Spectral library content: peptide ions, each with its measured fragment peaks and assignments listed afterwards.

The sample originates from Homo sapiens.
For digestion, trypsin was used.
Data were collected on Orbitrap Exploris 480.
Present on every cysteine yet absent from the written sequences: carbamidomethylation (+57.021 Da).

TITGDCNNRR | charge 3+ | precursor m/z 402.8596
- picco 101.071: 144
- picco 112.087: 61 [Imm-R-NH3]
- picco 113.071: 20
- picco 131.082: 30 [int TG-CO]
- picco 133.043: 24 [Imm-C(cam)]
- picco 142.123: 69
- picco 143.118: 47
- picco 158.093: 15 [y1-NH3]
- picco 159.077: 52 [int TG]
- picco 169.133: 21
- picco 175.119: 85 [y1]
- picco 187.145: 999 [a2]
- picco 215.139: 78 [b2]
- picco 271.645: 11 [y4-NH3++]
- picco 274.103: 23 [int TGD]
- picco 280.158: 10 [y4++]
- picco 314.668: 10
- picco 351.659: 35 [y5-NH3++]
- picco 360.173: 287 [y5++]
- picco 376.841: 19
- picco 382.509: 11
- picco 409.175: 16 [y6-NH3++]
- picco 417.686: 31 [y6++]
- picco 428.235: 27 [y3-NH3]
- picco 437.684: 18 [y7-NH3++]
- picco 446.197: 125 [y7++]
- picco 451.217: 13
- picco 466.704: 13
- picco 474.708: 107
- picco 479.201: 21
- picco 479.698: 35
- picco 487.714: 31 [y8-H2O++]
- picco 488.209: 64 [y8-NH3++]
- picco 496.721: 830 [y8++]
- picco 501.712: 52
- picco 542.282: 48 [y4-NH3]
- picco 544.260: 19 [y9-H2O++]
- picco 544.758: 20 [y9-H2O++ M+1]
- picco 553.262: 55 [y9++]
- picco 563.239: 12
- picco 702.310: 53 [y5-NH3]
- picco 735.292: 13
- picco 792.331: 10
- picco 817.337: 48 [y6-NH3]
- picco 836.332: 63
- picco 857.336: 10
- picco 874.362: 65 [y7-NH3]
How sure: high